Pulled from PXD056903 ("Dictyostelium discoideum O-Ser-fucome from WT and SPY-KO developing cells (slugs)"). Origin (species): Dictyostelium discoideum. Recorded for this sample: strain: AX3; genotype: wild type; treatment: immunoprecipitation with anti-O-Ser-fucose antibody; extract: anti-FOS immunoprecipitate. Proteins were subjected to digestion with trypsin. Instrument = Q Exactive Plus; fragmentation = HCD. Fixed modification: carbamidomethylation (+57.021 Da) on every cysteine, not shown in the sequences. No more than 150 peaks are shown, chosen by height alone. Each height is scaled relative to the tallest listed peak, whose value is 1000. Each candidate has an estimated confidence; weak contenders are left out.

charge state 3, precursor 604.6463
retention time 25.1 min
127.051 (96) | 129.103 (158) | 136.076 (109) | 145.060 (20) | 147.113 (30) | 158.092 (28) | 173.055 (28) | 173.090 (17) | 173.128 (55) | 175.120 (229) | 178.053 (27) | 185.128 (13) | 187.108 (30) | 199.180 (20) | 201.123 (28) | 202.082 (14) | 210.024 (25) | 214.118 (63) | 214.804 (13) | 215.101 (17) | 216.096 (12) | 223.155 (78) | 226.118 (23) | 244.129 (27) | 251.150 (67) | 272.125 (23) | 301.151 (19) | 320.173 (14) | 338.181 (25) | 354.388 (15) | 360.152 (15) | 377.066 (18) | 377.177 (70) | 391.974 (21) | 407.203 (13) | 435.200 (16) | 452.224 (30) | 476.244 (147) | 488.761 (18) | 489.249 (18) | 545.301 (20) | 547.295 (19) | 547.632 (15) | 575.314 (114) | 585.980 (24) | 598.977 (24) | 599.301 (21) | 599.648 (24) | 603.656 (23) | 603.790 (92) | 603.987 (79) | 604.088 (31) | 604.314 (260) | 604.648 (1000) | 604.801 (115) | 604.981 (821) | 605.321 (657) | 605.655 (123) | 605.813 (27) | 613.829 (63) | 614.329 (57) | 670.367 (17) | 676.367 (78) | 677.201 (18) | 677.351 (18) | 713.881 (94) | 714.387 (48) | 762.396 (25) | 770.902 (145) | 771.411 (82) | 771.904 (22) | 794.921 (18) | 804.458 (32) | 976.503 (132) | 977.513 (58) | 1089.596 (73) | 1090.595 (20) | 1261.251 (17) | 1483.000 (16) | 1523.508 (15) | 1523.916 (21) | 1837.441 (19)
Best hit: GDVNSIHIGDKTVVSDR
Chance of being right: 0.99
Chemical formula: C75H126N24O28 | Precursor mass error: -0.1 ppm | Explained intensity: 75% | Source protein: Uncharacterized protein DDB_G0288155 (DDB_G0288155, Q54JC2) | Residues: 86-102 | Measured neutral mass: 1810.917 Da
Peak identities:
- prec(3+), 604.648
- prec(3+)+i, 604.981
- prec(3+)+2i, 605.321
- y1, 175.120
- y4, 476.244
- y14(2+), 770.902
- y9, 976.503
- prec(3+)+3i, 605.655
- y5, 575.314
- y13(2+), 713.881
- int(IH-CO), 223.155
- y6, 676.367
- y10, 1089.596
- y3, 377.177
- int(IH), 251.150
- y11(2+), 613.829
- int(VN), 214.118
- y9+i, 977.513
- y11(2+)+i, 614.329
- int(SI-CO), 173.128
- y13(2+)+i, 714.387
- y7, 804.458
- int(NSIH), 452.224
- int(VS), 187.108
- int(SI), 201.123
- b2, 173.055
- y1-NH3, 158.092
- a3, 244.129
- y14-NH3(2+), 762.396
- int(SIH), 338.181
- prec-NH3(3+), 598.977
- b3, 272.125
- y10+i, 1090.595
- a2, 145.060
- y10(2+), 545.301
- y15(3+), 547.295
- int(VNS), 301.151
- y9(2+), 488.761
- int(DV), 215.101
- y12(2+), 670.367
- y3-NH3, 360.152
- y15(3+)+i, 547.632
- int(NS), 202.082
- int(SIH-H2O), 320.173